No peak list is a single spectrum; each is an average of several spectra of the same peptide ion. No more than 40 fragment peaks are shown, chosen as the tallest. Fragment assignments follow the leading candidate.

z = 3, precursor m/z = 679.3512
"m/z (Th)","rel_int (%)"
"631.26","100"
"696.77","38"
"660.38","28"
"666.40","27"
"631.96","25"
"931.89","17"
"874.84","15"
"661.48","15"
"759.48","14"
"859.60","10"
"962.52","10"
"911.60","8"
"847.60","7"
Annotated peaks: 660.38 y5 | 759.48 y6 | 847.60 b5 | 962.52 b6 | 874.84 b12^2+ | 931.89 b13^2+ | 661.48 y5 M+1
Match: [+304.2054]-NPAFLDWEVNEELR - highly likely
Mods: an iTRAQ 8-plex tag on the N-terminus; Backbone bonds with an ion: 6 of 13

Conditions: The analysed material came from Arabidopsis thaliana. Method used for fragmentation: CID. Low-resolution MS/MS; allow 0.5 m/z on fragment masses.